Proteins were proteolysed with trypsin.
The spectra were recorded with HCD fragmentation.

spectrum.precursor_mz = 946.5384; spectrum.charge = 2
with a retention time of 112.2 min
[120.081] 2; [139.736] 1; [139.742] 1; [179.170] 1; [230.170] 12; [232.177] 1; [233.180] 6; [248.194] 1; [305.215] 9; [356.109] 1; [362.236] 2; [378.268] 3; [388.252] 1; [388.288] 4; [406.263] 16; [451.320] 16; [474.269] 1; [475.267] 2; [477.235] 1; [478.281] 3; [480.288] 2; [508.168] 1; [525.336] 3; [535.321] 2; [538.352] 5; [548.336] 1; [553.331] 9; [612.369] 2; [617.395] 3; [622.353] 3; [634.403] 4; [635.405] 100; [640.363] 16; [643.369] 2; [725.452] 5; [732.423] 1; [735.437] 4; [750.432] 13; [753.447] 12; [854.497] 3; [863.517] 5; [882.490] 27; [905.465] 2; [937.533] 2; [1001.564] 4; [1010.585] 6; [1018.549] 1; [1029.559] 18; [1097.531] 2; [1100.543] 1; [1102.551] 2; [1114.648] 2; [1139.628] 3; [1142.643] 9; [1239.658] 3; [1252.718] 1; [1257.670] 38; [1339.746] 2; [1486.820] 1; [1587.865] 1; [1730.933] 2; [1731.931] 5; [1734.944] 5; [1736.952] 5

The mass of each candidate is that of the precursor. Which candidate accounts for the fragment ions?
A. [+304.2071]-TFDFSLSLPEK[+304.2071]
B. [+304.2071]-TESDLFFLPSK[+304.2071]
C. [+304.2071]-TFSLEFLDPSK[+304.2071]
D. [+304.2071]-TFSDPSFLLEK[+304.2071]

C fits best. Compare the matched b and y ions: 5 for A, 6 for B, 18 for C and 7 for D.

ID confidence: 99%
Peak identities: y1+ 451.320 | y2+ 538.352 | y3+ 635.405 | y4+ 750.432 | y5+ 863.517 | y6+ 1010.585 | y7+ 1139.628 | y8+ 1252.718 | y9+ 1339.746 | y10+ 1486.820 | b1+ 406.263 | b2+ 553.331 | b3+ 640.363 | b4+ 753.447 | b5+ 882.490 | b6+ 1029.559 | b7+ 1142.643 | b8+ 1257.670 | y3-H2O+ 617.395 | y4-H2O+ 732.423 | b2-H2O+ 535.321 | b3-H2O+ 622.353 | b4-H2O+ 735.437 | b8-H2O+ 1239.658 | a1+ 378.268 | a2+ 525.336 | a3+ 612.369 | a4+ 725.452 | a5+ 854.497 | a6+ 1001.564 | a7+ 1114.648 | prec-H2O++ 937.533 | int. FSLE 477.235 | immonium F 120.081 | intact tag 305.215